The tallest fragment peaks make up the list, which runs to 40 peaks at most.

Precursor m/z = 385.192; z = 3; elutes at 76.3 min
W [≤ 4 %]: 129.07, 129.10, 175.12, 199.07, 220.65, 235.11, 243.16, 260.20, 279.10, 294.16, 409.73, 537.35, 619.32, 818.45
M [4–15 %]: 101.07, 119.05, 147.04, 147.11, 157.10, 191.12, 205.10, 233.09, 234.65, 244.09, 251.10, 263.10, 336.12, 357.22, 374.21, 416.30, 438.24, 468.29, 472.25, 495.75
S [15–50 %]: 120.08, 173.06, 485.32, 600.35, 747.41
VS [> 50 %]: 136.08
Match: YDGALDCLRK
Estimated probability: 0.99
Alternatives: none
Explained intensity: 42% | Measured neutral mass: 1152.554 Da
Fragment annotation: 147.11 (y1), 416.30 (y3), 747.41 (y6), 374.21 (y6^2), 818.45 (y7), 409.73 (y7^2), 438.24 (y8^2), 495.75 (y9^2), 279.10 (b2), 336.12 (b3), 129.10 (y1-18), 251.10 (a2), 244.09 (int DGA), 136.08 (immonium Y)

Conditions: Sample species: Saccharomyces cerevisiae. The sample: material: mitochondria. Proteolysis was carried out with trypsin. Analysis was carried out on Orbitrap Exploris 480.